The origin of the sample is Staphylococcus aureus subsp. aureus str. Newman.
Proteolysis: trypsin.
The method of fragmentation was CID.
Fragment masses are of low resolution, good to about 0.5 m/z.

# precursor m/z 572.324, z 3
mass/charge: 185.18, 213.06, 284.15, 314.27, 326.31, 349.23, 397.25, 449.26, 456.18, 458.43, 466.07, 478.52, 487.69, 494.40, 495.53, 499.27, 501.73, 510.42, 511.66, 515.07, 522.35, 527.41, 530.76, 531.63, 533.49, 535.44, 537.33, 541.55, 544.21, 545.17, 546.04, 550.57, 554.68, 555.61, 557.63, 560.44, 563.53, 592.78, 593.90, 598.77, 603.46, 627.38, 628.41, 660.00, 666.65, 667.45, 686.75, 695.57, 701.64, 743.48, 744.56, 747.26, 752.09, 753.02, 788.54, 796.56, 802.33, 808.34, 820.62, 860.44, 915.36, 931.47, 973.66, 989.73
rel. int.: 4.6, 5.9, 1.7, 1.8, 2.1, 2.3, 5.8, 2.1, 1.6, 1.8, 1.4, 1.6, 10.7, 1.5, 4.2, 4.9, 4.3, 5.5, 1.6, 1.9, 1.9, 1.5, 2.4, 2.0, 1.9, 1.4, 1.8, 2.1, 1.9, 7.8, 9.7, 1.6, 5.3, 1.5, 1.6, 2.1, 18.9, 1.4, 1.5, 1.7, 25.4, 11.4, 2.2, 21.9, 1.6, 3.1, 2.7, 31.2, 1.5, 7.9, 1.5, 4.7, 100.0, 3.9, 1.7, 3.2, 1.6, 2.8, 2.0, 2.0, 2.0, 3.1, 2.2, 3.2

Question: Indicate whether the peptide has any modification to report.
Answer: Yes, a heavy SILAC label on K7 and a heavy SILAC label on R16.

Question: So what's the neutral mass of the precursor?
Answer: In daltons, 1713.950, from (m/z − 1.00728) × 3.

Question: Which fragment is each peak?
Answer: b2 at 213.06; b3 at 326.31; b4 at 397.25; b10^2 at 495.53; y4 at 499.27; b5 at 510.42; y11^2 at 603.46; y5 at 627.38; y5 isotope at 628.41; y12^2 at 660.00; y13^2 at 695.57; y14^2 at 752.09; b10 at 989.73

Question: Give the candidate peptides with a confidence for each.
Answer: VILAIGK(+8)GDNVQDAQR(+10)
Reliability: 99%

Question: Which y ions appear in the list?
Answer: y4, y5, y11, y12, y13 and y14.

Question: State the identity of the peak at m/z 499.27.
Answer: m/z 499.27 = y4; the last 4 residues (DAQR), charge 1+.